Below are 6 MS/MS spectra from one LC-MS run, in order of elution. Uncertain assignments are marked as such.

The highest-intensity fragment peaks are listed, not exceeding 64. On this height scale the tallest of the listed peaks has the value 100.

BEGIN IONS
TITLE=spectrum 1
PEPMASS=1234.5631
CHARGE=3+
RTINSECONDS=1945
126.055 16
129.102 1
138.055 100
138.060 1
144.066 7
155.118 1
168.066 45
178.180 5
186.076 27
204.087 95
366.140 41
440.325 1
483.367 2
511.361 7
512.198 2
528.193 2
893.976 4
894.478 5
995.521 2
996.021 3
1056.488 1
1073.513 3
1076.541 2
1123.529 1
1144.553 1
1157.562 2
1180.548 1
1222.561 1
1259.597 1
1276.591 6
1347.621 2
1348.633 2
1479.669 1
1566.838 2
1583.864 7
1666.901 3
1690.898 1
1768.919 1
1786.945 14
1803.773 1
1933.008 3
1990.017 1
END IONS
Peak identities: nothing assigned
Proposed sequence: no peptide assigned
Observed mass: 3700.667 Da

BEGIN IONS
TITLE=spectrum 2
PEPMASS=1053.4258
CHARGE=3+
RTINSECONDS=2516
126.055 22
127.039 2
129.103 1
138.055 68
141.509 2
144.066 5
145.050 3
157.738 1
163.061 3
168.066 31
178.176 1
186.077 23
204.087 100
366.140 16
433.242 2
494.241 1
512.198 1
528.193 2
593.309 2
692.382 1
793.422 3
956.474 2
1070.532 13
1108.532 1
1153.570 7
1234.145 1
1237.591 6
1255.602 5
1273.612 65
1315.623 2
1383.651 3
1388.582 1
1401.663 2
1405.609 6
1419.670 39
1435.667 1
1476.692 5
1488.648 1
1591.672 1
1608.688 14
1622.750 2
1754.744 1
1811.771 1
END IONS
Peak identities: nothing assigned
Proposed sequence: no reliable match
Observed mass: 3157.256 Da

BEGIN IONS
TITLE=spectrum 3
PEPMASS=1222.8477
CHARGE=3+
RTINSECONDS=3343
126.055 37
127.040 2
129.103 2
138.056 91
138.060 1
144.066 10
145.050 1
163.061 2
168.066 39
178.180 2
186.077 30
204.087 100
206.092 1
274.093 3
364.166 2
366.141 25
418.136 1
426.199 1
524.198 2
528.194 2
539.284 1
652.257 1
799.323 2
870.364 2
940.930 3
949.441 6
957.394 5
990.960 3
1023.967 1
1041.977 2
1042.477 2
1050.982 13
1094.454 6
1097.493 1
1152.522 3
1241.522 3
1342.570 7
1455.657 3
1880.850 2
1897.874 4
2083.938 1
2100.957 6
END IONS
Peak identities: {"364.166": "y3 +C[Carbamidomethyl]GK", "524.198": "y4 +C[Carbamidomethyl]", "652.257": "y5 +Q", "799.323": "y6 +F", "870.364": "y7 +A", "957.394": "y8 +S", "1094.454": "y9 +H", "1241.522": "y10 +F", "1342.570": "y11 +T", "1455.657": "y12 +I", "129.103": "y1-H2O", "426.199": "b5-NH3", "539.284": "b6-NH3", "138.056": "oxonium HexNAc fragment", "144.066": "oxonium HexNAc fragment", "168.066": "oxonium HexNAc-2H2O", "186.077": "oxonium HexNAc-H2O", "204.087": "oxonium HexNAc", "366.141": "oxonium HexHexNAc", "528.194": "oxonium Hex2HexNAc", "949.441": "Y0 2+", "1050.982": "Y1 2+", "1152.522": "Y2 2+", "1897.874": "Y0", "2100.957": "Y1"}
Proposed sequence: GNGTLITFHSAFQC[Carbamidomethyl]C[Carbamidomethyl]GK with an N-glycan of about 1769 Da, composition not settled (0.90)
Observed mass: 3665.521 Da

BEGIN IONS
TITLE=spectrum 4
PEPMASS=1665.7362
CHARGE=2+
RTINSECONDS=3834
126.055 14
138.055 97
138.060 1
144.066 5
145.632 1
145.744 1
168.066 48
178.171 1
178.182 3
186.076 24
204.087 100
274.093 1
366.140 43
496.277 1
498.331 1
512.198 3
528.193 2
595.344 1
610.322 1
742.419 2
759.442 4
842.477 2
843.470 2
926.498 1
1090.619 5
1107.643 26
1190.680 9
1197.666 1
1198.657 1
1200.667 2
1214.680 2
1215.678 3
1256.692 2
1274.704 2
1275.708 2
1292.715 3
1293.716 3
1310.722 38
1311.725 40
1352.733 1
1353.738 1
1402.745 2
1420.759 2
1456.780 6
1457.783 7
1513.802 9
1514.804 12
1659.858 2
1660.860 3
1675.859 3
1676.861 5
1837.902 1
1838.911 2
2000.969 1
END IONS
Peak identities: {"496.277": "y4", "610.322": "y5 +N", "498.331": "b5", "759.442": "b7 +NF", "595.344": "b6-NH3", "742.419": "b7-NH3", "842.477": "b8-H2O", "843.470": "b8-NH3", "138.055": "oxonium HexNAc fragment", "144.066": "oxonium HexNAc fragment", "168.066": "oxonium HexNAc-2H2O", "186.076": "oxonium HexNAc-H2O", "204.087": "oxonium HexNAc", "366.140": "oxonium HexHexNAc", "512.198": "oxonium HexHexNAcFuc", "528.193": "oxonium Hex2HexNAc", "1107.643": "Y0", "1310.722": "Y1", "1456.780": "Y1+Fuc", "1513.802": "Y2", "1659.858": "Y2+Fuc", "1675.859": "Y3", "1837.902": "Y4", "1311.725": "Y1 13C", "1457.783": "Y1+Fuc 13C", "1514.804": "Y2 13C", "1660.860": "Y2+Fuc 13C", "1676.861": "Y3 13C", "1838.911": "Y4 13C"}
Proposed sequence: VLTLANFTTK carrying about 2223 Da of N-glycan of unsettled composition (0.90)
Observed mass: 3329.458 Da

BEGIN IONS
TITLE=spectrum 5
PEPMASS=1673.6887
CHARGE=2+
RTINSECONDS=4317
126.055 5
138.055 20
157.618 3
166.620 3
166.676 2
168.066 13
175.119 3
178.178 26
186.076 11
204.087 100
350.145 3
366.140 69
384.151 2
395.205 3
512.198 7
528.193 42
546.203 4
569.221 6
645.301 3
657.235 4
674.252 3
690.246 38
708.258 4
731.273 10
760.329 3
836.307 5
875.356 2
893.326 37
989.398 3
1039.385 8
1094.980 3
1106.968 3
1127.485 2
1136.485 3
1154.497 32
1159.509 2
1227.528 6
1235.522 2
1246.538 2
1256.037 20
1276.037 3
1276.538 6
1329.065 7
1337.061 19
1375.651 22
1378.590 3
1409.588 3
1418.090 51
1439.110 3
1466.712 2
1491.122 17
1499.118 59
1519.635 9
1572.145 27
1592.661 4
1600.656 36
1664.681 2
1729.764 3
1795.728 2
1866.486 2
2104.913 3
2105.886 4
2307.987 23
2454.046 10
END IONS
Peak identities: {"175.119": "y1 +R", "395.205": "y3 +GY", "645.301": "y5 +SY", "760.329": "y6 +D", "875.356": "y7 +D", "989.398": "y8 +N", "1159.509": "y10 +GL", "1246.538": "y11 +S", "138.055": "oxonium HexNAc fragment", "168.066": "oxonium HexNAc-2H2O", "186.076": "oxonium HexNAc-H2O", "204.087": "oxonium HexNAc", "366.140": "oxonium HexHexNAc", "512.198": "oxonium HexHexNAcFuc", "528.193": "oxonium Hex2HexNAc", "1154.497": "Y1 2+", "1227.528": "Y1+Fuc 2+", "1256.037": "Y2 2+", "1329.065": "Y2+Fuc 2+", "1337.061": "Y3 2+", "1418.090": "Y4 2+", "1499.118": "Y5 2+", "2104.913": "Y0", "2307.987": "Y1", "2454.046": "Y1+Fuc"}
Proposed sequence: LDWLGNC[Carbamidomethyl]SGLNDDSYGYR, glycosylated (about 1241 Da of glycan, composition uncertain) (0.90)
Observed mass: 3345.363 Da

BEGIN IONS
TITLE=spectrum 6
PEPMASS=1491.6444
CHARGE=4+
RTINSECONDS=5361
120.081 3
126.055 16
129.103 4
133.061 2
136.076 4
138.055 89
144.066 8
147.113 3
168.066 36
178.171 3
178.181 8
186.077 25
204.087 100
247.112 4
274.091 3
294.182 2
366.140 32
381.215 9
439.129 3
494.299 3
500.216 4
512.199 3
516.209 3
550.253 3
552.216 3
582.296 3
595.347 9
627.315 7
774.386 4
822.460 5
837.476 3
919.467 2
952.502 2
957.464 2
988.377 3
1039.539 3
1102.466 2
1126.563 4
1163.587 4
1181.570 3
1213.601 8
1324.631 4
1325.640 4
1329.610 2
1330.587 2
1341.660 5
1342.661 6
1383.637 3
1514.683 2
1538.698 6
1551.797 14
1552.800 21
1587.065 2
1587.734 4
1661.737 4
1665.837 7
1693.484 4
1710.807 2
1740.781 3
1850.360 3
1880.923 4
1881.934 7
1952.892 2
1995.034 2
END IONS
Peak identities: nothing assigned
Proposed sequence: no peptide assigned
Observed mass: 5962.548 Da

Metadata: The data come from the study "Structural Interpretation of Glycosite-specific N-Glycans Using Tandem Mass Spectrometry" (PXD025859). Experimental condition: organism: Mus musculus; material: brain; treatment: untreated; extract: MAX glycopeptide enrichment. Digestion was done with trypsin. Acquisition details: instrument Orbitrap Fusion Lumos, fragmentation HCD.